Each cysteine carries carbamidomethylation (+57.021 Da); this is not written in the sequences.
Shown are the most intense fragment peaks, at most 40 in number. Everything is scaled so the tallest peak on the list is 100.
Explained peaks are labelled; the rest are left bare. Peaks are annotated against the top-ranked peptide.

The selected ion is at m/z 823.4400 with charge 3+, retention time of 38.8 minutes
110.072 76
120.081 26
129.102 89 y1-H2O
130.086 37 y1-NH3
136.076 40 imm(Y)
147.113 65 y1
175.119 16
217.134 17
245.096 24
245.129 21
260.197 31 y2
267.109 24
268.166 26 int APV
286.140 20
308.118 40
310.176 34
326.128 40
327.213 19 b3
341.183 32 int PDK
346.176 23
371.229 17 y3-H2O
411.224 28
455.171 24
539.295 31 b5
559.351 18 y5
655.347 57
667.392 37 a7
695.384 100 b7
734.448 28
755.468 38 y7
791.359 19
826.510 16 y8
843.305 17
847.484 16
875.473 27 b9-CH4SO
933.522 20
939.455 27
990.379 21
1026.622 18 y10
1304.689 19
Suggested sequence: LGRPDGVPM[Oxidation]PDKYSLAPVAVELK - 90%
PTMs: oxidation on M9 | Explained intensity: 50% | Order taken from the database: L1-R3, P4-D5, G6-V7, P8-Y13, S14-L15, P17-V18, A19-E21

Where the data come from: The sample under study is from Homo sapiens. Recorded for this sample: material: ejaculated spermatozoa. Ion dissociation was performed by HCD.